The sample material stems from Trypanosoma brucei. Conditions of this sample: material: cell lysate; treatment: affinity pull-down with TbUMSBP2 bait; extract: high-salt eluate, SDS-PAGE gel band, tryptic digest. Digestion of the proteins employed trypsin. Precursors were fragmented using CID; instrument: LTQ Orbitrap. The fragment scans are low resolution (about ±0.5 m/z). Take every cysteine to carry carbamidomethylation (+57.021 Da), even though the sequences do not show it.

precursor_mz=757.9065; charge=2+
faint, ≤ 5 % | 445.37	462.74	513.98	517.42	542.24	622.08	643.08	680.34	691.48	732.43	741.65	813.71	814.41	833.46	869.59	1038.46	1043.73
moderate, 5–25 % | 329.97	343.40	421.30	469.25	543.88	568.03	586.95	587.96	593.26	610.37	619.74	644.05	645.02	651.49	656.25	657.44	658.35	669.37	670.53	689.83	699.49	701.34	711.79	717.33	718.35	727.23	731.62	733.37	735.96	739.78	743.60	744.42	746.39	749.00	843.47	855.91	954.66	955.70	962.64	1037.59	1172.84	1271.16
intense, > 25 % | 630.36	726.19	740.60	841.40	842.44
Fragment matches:
ion	m/z
y8	841.40
y8²⁺	421.30
y9	954.66
y11	1172.84
y11²⁺	586.95
y12²⁺	651.49
b3	343.40
b6-H2O	656.25
y6 or b6-NH3	657.44
p-H2O²⁺	749.00
y8 isotope	842.44
First choice: NVEAM(ox)LPSPGSIKR
Confidence: 0.99
Theoretical neutral mass: 1513.7923 Da
Bond coverage: 4 of 13
From protein: Fatty acyl CoA synthetase, putative (Tb10.70.4200, Q38BS1)
Protein positions: 380-393
Protein's organism: Trypanosoma brucei
Precursor neutral mass: 1513.798 Da